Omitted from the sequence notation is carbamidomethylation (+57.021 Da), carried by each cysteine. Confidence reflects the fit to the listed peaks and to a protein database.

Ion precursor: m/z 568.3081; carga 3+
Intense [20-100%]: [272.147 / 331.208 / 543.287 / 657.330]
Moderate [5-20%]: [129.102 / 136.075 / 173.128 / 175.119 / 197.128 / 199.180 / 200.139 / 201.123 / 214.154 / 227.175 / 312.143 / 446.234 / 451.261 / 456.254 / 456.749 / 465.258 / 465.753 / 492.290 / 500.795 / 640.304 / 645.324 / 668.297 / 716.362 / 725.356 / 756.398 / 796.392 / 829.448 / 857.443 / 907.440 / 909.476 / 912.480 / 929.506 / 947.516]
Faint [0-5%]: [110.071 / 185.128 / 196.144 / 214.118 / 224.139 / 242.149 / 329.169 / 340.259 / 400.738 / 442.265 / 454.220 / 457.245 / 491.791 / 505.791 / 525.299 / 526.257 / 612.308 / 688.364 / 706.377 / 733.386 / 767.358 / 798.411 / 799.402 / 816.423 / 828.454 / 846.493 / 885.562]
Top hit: QLYKEALTVNPDGVR, very strong
Formula: C75H123N21O24; Monoisotopic mass: 1701.9050 Da; Share of listed intensity explained: 64%; From protein: Tetratricopeptide repeat protein 7A (TTC7A, Q9ULT0); Protein's organism: Homo sapiens; Measured neutral mass: 1701.902 Da; Order taken from the database: Q1-L2, Y3-A6, G13-V14
Annotation:
m/z 136.075: imm. Y
m/z 173.128: int(TV-CO)
m/z 175.119: y1
m/z 185.128: int(AL)
m/z 201.123: int(TV)
m/z 214.118: int(VN)
m/z 214.154: a2
m/z 224.139: b2-H2O
m/z 242.149: b2
m/z 272.147: y5^2+
m/z 329.169: y6^2+
m/z 331.208: y3
m/z 442.265: int(KEAL)
m/z 446.234: y4
m/z 465.258: b8-H2O^2+
m/z 465.753: b8-NH3^2+
m/z 526.257: y5-NH3
m/z 543.287: y5
m/z 640.304: y6-NH3
m/z 645.324: b5-NH3
m/z 657.330: y6
m/z 716.362: b6-NH3
m/z 733.386: b6
m/z 756.398: y7
m/z 828.454: b7-H2O
m/z 829.448: b7-NH3
m/z 857.443: y8
m/z 929.506: b8-H2O
m/z 947.516: b8

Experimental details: Biological source: Homo sapiens. The proteins underwent trypsin digestion. Fragmentation: HCD.